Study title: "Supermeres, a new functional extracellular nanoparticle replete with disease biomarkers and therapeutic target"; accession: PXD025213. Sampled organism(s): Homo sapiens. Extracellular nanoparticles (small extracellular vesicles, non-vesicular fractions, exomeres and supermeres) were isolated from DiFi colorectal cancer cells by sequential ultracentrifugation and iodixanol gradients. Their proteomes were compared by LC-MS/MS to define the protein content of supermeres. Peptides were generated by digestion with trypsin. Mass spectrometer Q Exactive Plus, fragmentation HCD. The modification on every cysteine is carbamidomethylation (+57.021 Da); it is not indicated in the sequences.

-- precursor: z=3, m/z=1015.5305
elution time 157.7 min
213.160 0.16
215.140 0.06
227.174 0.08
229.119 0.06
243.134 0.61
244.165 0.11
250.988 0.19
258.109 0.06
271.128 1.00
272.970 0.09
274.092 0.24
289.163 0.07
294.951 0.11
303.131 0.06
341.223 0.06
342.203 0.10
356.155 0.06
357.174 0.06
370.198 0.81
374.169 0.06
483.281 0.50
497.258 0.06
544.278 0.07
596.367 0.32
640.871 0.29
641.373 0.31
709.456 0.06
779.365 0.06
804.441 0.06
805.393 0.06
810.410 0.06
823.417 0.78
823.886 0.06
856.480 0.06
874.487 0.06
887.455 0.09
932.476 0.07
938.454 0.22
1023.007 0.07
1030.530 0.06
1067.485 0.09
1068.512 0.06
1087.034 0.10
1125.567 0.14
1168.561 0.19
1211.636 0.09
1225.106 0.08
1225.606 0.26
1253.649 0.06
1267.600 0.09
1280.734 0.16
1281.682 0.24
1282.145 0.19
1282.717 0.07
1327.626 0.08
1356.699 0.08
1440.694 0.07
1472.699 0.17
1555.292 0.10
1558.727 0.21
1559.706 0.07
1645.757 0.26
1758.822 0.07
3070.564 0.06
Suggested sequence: (ac)-DLVILLYETALLSSGFSLEDPQTHANR 0.85; or another sequence or form 0.15
PTMs: acetylation on the N-terminus; Calculated mass: 3043.5502 Da; Mass error: +6.4 ppm; Share of listed intensity explained: 57%; Backbone bonds with an ion: 15 of 26; Source protein: Heat shock protein HSP 90-alpha (HSP90AA1, P07900); Residues: 661-687; Organism: Homo sapiens; Order taken from the database: D1-L2, E8-L11, S14-F16, S17-L18, P21-T23, H24-A25, N26-R27
Peaks accounted for: LV internal at 213.160, IL internal at 227.174, a2 at 243.134, b2 at 271.128, y2 at 289.163, a3 at 342.203, b3 at 370.198, b4 at 483.281, y4 at 497.258, b5 at 596.367, b6 at 709.456, y7 at 823.417, y8 at 938.454, y9 at 1067.485, y20 2+ at 1087.034, y21 2+ at 1168.561, y22 2+ at 1225.106, y11 at 1267.600, y14 at 1558.727, y15 at 1645.757, y16 at 1758.822